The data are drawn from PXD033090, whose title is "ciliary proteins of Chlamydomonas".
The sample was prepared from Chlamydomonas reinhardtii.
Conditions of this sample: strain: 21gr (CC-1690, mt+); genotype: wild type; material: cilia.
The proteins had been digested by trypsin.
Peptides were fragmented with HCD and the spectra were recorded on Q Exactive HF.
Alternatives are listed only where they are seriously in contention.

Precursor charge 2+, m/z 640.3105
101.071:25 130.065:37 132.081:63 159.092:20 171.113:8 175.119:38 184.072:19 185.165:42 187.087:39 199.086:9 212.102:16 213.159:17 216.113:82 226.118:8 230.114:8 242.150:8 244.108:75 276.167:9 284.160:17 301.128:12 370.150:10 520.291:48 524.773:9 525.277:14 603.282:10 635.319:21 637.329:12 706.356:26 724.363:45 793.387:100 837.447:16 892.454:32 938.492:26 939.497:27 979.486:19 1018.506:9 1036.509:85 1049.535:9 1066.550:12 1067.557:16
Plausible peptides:
- GWGSVSADMLTR [99%]
Chemical formula: C54H86N16O18S
Calculated mass: 1278.6027 Da
Backbone bonds with an ion: 9 of 11
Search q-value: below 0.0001
Order taken from the database: G1-W2, M9-L10
Fragment assignments: 159.092 is imm(W) | 175.119 is y1 | 216.113 is a2 | 244.108 is b2 | 276.167 is y2 | 301.128 is b3 | 370.150 is b4-H2O | 520.291 is y4 | 603.282 is y11-NH3(2+) | 635.319 is y5 | 706.356 is y6 | 793.387 is y7 | 892.454 is y8 | 979.486 is y9 | 1018.506 is y10-H2O | 1036.509 is y10
Likely interfering peptide: VLQTISSFVER [z=2] - 213.159 is b2 | 637.329 is y5 | 724.363 is y6 | 837.447 is y7 | 938.492 is y8 | 1066.550 is y9